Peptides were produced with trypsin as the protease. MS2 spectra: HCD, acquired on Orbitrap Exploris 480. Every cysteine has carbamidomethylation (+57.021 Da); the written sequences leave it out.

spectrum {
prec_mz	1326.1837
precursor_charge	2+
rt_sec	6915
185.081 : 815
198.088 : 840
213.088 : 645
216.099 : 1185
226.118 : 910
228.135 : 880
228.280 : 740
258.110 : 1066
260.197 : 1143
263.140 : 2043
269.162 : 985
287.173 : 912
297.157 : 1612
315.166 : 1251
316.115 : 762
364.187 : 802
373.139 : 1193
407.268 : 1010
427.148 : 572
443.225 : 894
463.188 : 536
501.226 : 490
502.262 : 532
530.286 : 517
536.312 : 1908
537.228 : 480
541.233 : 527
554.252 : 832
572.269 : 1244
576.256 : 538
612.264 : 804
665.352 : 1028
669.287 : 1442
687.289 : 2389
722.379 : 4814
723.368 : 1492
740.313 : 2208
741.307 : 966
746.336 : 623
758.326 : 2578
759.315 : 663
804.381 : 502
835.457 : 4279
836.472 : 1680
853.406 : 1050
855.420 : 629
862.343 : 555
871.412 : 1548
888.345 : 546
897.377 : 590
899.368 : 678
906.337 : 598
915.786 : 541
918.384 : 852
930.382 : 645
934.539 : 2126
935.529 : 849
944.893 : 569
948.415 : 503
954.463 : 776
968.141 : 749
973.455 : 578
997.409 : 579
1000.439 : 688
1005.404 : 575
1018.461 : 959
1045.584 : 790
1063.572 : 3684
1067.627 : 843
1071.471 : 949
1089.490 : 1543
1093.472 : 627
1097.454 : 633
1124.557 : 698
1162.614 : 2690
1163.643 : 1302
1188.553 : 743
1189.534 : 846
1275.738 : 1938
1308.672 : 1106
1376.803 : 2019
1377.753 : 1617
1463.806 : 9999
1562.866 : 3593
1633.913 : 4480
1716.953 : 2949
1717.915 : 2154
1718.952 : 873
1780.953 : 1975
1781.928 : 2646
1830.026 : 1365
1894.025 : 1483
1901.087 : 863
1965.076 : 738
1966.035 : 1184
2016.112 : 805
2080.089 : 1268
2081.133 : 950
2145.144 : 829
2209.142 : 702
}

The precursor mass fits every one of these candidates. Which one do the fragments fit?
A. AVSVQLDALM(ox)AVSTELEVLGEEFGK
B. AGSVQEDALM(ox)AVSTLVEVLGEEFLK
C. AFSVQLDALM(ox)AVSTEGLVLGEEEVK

B, AGSVQEDALM(ox)AVSTLVEVLGEEFLK. Matched b and y ions: 0 for A, 27 for B and 0 for C.

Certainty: almost certain
Identified fragments: 260.197 -> y2; 407.268 -> y3; 536.312 -> y4; 665.352 -> y5; 722.379 -> y6; 835.457 -> y7; 934.539 -> y8; 1063.572 -> y9; 1275.738 -> y11; 1463.806 -> y13; 1562.866 -> y14; 1633.913 -> y15; 1780.953 -> y16; 1894.025 -> y17; 1965.076 -> y18; 2080.089 -> y19; 2209.142 -> y20; 216.099 -> b3; 315.166 -> b4; 443.225 -> b5; 572.269 -> b6; 687.289 -> b7; 758.326 -> b8; 871.412 -> b9; 1018.461 -> b10; 1089.490 -> b11; 1188.553 -> b12; 1716.953 -> y16-CH4SO; 1830.026 -> y17-CH4SO; 2145.144 -> y20-CH4SO; 198.088 -> b3-H2O; 297.157 -> b4-H2O; 554.252 -> b6-H2O; 669.287 -> b7-H2O; 740.313 -> b8-H2O; 741.307 -> b8-NH3; 853.406 -> b9-H2O; 1000.439 -> b10-H2O; 1071.471 -> b11-H2O; 1124.557 -> b12-CH4SO; 287.173 -> a4; 228.135 -> int. VQ; 258.110 -> int. QE; 316.115 -> int. EDA; 373.139 -> int. QED